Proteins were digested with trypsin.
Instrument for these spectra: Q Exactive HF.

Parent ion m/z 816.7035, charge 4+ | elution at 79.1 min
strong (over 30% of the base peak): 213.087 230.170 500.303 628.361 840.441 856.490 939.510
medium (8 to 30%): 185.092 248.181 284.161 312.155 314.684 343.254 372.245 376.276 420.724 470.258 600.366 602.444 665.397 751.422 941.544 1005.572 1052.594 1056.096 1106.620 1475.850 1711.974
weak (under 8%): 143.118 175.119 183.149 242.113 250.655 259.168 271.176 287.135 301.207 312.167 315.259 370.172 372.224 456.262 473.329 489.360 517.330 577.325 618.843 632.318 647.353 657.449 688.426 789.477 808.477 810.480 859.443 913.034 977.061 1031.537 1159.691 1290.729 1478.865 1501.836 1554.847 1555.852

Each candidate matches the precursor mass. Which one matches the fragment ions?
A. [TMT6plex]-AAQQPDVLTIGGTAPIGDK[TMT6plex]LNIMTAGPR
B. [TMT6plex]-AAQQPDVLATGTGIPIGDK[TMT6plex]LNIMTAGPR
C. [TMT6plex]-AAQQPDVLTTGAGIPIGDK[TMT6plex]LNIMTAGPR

C = [TMT6plex]-AAQQPDVLTTGAGIPIGDK[TMT6plex]LNIMTAGPR. How many b and y ions match? 17 for A, 18 for B and 21 for C.

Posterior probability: 99%
Marked peaks:
175.119  y1
185.092  internal-PD-CO
213.087  internal-PD
230.170  cleaved tag
287.135  internal-TGAG
301.207  b1
312.155  internal-PDV
312.167  y3-NH3
372.245  b2
500.303  b3
600.366  a4
628.361  b4
632.318  y6
665.397  y10++
751.422  y12++
840.441  b6
856.490  y14++
859.443  y8
913.034  y15++
939.510  b7
941.544  y16++
977.061  y17++
1005.572  y18++
1052.594  b8
1056.096  y19++
1106.620  y20++
1501.836  y12
1711.974  y14